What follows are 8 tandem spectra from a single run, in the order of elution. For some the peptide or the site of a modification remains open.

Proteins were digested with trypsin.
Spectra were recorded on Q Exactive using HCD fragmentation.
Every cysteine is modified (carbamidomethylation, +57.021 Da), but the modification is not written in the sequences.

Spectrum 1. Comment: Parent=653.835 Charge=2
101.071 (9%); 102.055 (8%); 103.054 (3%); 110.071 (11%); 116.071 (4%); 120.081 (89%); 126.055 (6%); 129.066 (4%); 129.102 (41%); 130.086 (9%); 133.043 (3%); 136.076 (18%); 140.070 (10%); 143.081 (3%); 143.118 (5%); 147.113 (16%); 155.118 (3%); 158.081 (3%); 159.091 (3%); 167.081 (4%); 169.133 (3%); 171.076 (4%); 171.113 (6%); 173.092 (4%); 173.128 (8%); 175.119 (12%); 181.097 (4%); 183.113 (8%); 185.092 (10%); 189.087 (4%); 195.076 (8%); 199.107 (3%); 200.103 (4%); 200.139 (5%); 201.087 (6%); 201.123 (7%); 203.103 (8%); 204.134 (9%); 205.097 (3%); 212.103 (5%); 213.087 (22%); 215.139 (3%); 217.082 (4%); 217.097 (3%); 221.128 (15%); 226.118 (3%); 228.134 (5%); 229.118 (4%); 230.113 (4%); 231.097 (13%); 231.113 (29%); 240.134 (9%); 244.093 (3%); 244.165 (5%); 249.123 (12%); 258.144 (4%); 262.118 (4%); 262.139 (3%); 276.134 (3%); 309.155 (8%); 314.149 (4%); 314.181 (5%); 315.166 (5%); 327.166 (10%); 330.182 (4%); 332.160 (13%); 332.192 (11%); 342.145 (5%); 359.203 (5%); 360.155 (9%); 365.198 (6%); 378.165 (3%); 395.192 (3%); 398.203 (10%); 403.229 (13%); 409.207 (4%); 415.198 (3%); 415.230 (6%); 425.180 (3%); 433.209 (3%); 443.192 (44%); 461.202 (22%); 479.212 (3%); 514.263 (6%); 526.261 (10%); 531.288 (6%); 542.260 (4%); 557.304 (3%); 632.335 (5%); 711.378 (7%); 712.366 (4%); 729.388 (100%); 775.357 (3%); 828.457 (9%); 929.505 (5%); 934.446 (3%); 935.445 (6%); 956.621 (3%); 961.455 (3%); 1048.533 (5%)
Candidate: unknown
Neutral mass: 1305.655 Da

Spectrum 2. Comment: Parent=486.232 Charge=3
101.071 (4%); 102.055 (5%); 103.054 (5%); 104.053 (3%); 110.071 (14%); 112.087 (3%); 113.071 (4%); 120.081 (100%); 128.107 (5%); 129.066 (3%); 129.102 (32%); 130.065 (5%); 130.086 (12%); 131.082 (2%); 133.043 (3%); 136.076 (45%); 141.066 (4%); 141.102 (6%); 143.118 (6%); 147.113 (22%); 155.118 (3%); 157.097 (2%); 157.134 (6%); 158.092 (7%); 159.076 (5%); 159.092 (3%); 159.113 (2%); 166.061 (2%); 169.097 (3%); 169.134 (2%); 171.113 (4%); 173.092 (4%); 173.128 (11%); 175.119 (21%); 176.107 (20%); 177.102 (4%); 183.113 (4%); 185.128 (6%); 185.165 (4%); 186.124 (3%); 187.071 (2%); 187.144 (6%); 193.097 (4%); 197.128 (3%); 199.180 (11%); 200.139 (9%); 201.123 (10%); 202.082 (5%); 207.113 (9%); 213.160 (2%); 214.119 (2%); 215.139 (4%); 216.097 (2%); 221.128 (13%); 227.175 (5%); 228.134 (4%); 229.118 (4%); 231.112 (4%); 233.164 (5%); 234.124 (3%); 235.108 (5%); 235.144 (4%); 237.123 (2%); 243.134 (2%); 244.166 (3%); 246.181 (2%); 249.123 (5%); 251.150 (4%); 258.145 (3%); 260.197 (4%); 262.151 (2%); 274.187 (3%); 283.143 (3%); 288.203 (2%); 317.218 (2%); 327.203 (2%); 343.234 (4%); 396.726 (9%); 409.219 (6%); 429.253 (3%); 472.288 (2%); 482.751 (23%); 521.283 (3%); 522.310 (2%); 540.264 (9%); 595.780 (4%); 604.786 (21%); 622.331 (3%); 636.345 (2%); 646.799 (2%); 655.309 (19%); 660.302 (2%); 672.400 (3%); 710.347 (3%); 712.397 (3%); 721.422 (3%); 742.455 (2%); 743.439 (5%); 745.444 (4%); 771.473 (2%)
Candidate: unidentified
Neutral mass: 1455.674 Da

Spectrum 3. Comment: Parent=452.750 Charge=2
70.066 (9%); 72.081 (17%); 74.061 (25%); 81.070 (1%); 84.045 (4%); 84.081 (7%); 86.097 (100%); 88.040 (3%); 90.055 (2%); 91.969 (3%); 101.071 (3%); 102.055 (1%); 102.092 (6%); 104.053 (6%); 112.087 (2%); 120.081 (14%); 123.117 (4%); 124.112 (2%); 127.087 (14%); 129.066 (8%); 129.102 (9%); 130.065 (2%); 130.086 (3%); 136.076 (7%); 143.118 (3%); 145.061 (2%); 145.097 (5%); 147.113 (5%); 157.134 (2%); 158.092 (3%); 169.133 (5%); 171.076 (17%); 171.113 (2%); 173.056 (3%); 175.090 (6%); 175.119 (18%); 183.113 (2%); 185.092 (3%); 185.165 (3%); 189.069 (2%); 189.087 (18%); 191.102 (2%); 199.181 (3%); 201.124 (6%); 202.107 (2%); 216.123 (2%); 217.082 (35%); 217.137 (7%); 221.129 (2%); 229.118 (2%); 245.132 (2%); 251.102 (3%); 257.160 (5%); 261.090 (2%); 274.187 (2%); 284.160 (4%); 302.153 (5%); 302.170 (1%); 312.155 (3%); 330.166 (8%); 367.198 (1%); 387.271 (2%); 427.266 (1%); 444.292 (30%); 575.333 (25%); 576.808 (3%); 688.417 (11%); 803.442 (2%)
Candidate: TDIMGIVR (weak) or TIDMGIVR (very weak)
These differ by one swap of neighbours.
Neutral mass: 903.485 Da
Labelled peaks, taking the likeliest candidate:
72.081 → Imm-V
74.061 → a1
86.097 → Imm-L/I
88.040 → Imm-D
104.053 → Imm-M
112.087 → Imm-R-NH3
143.118 → int. GI-CO
158.092 → y1-NH3
171.113 → int. GI
175.119 → y1
189.069 → int. MG
189.087 → a2
201.124 → int. DI-CO
217.082 → b2
217.137 → int. IM-CO
229.118 → int. DI
245.132 → int. IM
257.160 → y2-NH3
274.187 → y2
302.153 → int. IMG
302.170 → a3
312.155 → b3-H2O
330.166 → b3
387.271 → y3
427.266 → y4-NH3
444.292 → y4
575.333 → y5
688.417 → y6
803.442 → y7

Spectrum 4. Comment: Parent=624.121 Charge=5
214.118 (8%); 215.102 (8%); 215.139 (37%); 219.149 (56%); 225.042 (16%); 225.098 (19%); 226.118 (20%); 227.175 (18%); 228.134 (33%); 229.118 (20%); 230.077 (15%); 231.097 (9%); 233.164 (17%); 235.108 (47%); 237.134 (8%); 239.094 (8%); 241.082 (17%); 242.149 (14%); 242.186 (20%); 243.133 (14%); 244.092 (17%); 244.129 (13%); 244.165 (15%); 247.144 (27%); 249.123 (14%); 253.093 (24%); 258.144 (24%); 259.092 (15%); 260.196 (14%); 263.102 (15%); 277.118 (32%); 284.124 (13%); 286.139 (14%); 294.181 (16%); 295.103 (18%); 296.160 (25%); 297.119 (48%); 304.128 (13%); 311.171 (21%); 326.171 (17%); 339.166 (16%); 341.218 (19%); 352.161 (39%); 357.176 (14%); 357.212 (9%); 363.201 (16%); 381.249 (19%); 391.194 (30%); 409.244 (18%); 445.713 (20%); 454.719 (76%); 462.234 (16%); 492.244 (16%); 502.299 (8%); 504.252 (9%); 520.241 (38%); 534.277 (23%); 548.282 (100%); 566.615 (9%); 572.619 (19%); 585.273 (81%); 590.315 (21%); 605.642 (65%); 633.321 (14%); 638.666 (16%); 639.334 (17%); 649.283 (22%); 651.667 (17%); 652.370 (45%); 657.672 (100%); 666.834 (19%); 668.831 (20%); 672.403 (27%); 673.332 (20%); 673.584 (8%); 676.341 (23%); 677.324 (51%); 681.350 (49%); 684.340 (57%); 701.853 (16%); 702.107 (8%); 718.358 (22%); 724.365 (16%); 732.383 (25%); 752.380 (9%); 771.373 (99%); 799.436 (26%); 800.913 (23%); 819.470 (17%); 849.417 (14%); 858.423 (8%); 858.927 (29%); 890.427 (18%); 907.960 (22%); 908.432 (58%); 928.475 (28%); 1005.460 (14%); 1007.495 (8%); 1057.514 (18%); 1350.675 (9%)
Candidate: EALLKDFEEAGVVDHIETIVHSVGHSER (very strong)
Backbone bonds with an ion: 15 of 27
Neutral mass: 3115.569 Da
Labelled peaks:
215.102 → int. VD
215.139 → int. TI
225.098 → int. HS
227.175 → int. LL
228.134 → int. AGV
231.097 → int. ET
235.108 → int. DF-CO
237.134 → int. VH
241.082 → int. EE-H2O
242.186 → int. LK
243.133 → int. IE
244.129 → int. KD
249.123 → int. FE-CO
253.093 → int. DH
259.092 → int. EE
263.102 → int. DF
277.118 → int. FE
296.160 → b3-H2O
352.161 → int. VDH
357.176 → int. EAGV
357.212 → int. LKD
391.194 → y3
409.244 → b4-H2O
445.713 → y8-H2O(2+)
454.719 → y8(2+)
504.252 → y9(2+)
520.241 → int. KDFE
534.277 → y14(3+)
572.619 → y15(3+)
585.273 → y5
605.642 → y16(3+)
638.666 → y17(3+)
652.370 → b6-H2O
657.672 → y18(3+)
666.834 → y12-H2O(2+)
681.350 → y19(3+)
684.340 → y6
724.365 → y20(3+)
732.383 → y13(2+)
771.373 → y7
799.436 → b7-H2O
800.913 → y14(2+)
849.417 → y15-H2O(2+)
858.423 → y15(2+)
890.427 → y8-H2O
907.960 → y16(2+)
908.432 → y8
928.475 → b8-H2O
1007.495 → y9
1057.514 → b9-H2O
1350.675 → y12

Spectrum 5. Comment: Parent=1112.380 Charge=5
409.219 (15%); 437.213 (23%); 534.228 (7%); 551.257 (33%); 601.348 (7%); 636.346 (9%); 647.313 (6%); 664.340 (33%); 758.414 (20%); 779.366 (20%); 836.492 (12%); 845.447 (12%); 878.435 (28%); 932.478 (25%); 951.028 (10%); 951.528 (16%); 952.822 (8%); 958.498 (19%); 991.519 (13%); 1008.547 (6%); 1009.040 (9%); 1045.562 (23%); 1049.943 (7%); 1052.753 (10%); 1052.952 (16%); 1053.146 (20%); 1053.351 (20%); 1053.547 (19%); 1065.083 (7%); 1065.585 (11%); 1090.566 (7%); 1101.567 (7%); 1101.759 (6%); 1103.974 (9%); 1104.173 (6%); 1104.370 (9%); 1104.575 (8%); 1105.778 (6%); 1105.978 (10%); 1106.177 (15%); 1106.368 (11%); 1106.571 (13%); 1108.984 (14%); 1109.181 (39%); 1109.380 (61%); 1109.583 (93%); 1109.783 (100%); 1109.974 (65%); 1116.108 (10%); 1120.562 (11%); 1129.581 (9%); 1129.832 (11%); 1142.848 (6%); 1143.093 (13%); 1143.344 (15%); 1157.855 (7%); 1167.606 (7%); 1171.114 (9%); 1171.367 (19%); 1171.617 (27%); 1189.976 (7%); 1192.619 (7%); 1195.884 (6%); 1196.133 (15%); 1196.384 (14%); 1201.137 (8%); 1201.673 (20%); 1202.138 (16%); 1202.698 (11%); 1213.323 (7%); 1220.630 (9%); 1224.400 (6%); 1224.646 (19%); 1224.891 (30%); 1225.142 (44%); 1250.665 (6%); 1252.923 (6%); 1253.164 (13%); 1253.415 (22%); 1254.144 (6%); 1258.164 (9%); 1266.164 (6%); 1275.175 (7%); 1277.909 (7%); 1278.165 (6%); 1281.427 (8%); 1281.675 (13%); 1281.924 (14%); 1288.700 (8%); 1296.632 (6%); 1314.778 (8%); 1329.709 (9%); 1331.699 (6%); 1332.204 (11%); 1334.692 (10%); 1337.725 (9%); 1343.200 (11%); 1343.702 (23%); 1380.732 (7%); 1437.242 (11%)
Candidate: unassigned
Neutral mass: 5556.864 Da

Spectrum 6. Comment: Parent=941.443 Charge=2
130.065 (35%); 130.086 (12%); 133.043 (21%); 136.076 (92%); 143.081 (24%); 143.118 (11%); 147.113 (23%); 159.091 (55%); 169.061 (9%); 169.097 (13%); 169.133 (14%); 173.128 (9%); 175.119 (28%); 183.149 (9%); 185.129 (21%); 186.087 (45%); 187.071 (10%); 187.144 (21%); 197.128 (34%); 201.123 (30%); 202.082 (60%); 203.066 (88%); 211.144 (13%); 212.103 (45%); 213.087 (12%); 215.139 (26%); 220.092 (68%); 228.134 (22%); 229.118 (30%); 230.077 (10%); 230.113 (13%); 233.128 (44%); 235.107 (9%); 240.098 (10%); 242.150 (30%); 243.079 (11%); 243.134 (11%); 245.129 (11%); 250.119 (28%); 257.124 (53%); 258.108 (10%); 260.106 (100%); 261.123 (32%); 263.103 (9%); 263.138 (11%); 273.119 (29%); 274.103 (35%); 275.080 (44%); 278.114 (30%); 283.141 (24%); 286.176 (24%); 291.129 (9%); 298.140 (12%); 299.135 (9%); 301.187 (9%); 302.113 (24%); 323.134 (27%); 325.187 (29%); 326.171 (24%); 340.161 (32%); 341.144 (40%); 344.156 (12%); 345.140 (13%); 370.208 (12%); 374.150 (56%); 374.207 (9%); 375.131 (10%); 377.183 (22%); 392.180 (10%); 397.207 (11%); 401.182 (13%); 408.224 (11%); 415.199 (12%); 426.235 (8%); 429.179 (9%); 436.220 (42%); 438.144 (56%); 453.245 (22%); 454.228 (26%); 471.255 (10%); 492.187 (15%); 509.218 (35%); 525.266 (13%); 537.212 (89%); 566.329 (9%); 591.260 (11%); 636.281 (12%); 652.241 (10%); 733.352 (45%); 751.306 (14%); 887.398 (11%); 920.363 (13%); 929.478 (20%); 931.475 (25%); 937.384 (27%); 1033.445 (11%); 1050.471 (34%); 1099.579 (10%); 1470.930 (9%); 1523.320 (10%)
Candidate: VCNYVDWIQQTIAANS (very strong)
Backbone bonds with an ion: 9 of 15
Neutral mass: 1880.871 Da
Labelled peaks:
133.043 → Imm-C(cam)
136.076 → Imm-Y
159.091 → Imm-W
202.082 → y2-H2O
203.066 → y2-NH3
220.092 → y2
257.124 → int. AAN
260.106 → b2
273.119 → y3-H2O
274.103 → y3-NH3
286.176 → int. TIA
291.129 → y3
344.156 → y4-H2O
345.140 → y4-NH3
370.208 → int. IQQ
374.150 → b3
377.183 → int. NYV
401.182 → int. VDW
415.199 → int. DWI
438.144 → int. CNY
471.255 → int. IQQT
509.218 → a4
537.212 → b4
636.281 → b5
751.306 → b6
920.363 → b7-NH3
937.384 → b7
1033.445 → b8-NH3
1050.471 → b8

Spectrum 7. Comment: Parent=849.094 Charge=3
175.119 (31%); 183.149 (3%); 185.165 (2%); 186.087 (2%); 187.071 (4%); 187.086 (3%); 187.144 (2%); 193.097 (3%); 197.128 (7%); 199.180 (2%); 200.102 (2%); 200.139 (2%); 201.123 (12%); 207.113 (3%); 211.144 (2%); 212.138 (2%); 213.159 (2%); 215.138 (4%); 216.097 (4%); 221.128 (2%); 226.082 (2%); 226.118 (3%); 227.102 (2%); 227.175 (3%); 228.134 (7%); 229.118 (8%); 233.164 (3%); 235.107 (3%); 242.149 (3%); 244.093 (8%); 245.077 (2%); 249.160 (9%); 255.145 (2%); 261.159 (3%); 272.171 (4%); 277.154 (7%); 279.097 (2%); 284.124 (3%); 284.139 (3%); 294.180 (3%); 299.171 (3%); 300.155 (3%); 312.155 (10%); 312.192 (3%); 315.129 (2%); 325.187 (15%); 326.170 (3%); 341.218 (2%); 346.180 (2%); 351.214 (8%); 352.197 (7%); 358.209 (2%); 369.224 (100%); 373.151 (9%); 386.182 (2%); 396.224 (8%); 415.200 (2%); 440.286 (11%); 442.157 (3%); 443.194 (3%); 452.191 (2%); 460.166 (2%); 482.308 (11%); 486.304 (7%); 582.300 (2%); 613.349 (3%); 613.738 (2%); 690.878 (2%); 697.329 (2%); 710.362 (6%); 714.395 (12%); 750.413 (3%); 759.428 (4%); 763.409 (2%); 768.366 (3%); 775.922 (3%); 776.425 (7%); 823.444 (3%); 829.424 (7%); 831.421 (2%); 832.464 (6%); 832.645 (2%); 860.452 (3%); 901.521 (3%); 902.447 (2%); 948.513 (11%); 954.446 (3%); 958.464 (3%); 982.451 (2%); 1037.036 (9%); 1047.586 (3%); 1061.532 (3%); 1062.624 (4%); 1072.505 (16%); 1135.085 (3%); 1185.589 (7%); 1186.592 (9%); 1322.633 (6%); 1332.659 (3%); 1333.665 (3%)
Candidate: no confident match
Neutral mass: 2544.260 Da

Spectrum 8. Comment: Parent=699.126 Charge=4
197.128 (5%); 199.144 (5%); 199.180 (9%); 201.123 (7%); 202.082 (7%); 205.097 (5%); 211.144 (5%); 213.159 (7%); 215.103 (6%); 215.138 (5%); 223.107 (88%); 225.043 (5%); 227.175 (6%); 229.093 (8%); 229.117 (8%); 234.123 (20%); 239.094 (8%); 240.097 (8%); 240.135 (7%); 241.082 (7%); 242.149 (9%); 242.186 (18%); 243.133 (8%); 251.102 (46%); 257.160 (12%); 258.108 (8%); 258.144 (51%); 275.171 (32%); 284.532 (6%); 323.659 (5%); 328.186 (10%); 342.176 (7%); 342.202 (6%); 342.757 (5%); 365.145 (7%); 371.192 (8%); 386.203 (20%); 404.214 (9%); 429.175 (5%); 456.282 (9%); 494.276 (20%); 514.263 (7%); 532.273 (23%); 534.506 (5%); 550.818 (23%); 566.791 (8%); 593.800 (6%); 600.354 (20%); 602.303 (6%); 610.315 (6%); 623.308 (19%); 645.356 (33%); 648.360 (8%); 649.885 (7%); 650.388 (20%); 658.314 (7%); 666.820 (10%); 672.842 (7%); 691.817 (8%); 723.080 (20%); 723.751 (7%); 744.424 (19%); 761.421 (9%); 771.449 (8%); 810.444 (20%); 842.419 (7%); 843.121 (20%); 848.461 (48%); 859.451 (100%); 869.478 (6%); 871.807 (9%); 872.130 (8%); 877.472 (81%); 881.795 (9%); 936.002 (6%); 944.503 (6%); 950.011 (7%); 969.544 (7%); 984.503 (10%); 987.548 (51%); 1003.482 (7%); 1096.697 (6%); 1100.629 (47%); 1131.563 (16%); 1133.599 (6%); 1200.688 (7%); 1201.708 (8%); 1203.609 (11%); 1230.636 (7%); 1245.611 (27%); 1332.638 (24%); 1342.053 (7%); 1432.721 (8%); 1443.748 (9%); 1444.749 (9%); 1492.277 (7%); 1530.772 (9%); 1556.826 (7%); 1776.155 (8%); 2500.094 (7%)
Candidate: YSNFDILRDELEVVLKDVLQEQK (very strong)
Backbone bonds with an ion: 15 of 22
Neutral mass: 2792.475 Da
Labelled peaks:
199.144 → int. VV
199.180 → int. IL-CO
201.123 → int. DI-CO
202.082 → int. SN
213.159 → int. VL
215.103 → int. DV
215.138 → int. EL-CO
223.107 → a2
227.175 → int. IL
229.117 → int. DI
240.097 → int. QE-H2O
242.149 → int. LQ
242.186 → int. LK
243.133 → int. EL
251.102 → b2
257.160 → y2-H2O
258.108 → int. QE
258.144 → y2-NH3
275.171 → y2
328.186 → int. EVV
342.202 → int. DIL
365.145 → b3
371.192 → int. LQE
386.203 → y3-H2O
404.214 → y3
456.282 → int. VLKD
494.276 → y8(2+)
514.263 → y4-H2O
532.273 → y4
550.818 → y9(2+)
600.354 → y10(2+)
645.356 → y5
649.885 → y11(2+)
723.080 → y18(3+)
744.424 → y6
761.421 → y19(3+)
810.444 → y20(3+)
842.419 → y7-NH3
848.461 → y21(3+)
859.451 → y7
877.472 → y22(3+)
969.544 → y8-H2O
987.548 → y8
1100.629 → y9